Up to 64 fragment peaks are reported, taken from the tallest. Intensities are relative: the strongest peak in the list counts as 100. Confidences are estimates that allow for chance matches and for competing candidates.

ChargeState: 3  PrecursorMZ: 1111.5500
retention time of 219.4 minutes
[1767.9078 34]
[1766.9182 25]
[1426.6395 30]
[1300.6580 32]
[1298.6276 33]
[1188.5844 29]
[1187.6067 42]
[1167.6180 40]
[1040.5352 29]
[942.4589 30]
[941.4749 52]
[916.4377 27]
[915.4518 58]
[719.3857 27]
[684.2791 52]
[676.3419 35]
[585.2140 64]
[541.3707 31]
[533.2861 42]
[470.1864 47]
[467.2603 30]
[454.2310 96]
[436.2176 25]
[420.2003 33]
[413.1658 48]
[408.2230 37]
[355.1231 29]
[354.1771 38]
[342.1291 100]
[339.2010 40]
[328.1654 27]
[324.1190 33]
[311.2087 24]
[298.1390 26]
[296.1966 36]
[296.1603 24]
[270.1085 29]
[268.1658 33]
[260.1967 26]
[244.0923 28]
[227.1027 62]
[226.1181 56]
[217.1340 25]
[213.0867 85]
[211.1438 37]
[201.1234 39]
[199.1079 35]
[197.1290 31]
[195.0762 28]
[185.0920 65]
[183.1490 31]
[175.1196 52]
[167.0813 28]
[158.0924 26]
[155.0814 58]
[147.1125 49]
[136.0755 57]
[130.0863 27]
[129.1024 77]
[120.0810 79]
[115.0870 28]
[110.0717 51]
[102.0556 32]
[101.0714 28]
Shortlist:
  DPEAGDVEADPGLADLPQQLLFVHQGETELK selected as M+1 [50%]
  DPEAGDVEADPGLADLPQQ(deam)LLFVHQGETELK [20%]
  DPEAGDVEADPGLADLPQ(deam)QLLFVHQGETELK [20%]
From protein: Glutamate-rich WD repeat-containing protein 1 (GRWD1, Q9BQ67) | Species: Homo sapiens | Neutral mass: 3331.628 Da (M+1 peak)
Peak labels (top candidate):
Q immonium 101.0714
E immonium 102.0556
H immonium 110.0717
F immonium 120.0810
y1-H2O+ 129.1024
y1-NH3+ 130.0863
y1+ 147.1125
a2+ 185.0920
b2-H2O+ 195.0762
b2+ 213.0867
internal AGD 244.0923
y2+ 260.1967
internal PGL 268.1658
internal DPG 270.1085
internal PEA 298.1390
b3-H2O+ 324.1190
internal LPQ 339.2010
b3+ 342.1291
internal PQQ 354.1771
b4+ 413.1658
internal DLPQ 454.2310
internal LPQQ 467.2603
b5+ 470.1864
b6+ 585.2140
b7+ 684.2791
y8+ 941.4749
y9+ 1040.5352
y10+ 1187.6067

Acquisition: Derived from Homo sapiens. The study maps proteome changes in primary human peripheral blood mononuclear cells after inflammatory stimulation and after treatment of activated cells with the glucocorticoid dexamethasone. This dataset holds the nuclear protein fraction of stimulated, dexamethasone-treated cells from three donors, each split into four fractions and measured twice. The sample: material: peripheral blood mononuclear cells; treatment: inflammatory stimulation plus dexamethasone; extract: nuclear proteins; method: Q Exactive LC-MS/MS. Enzyme used for proteolysis: trypsin. MS2 fragmentation method: HCD.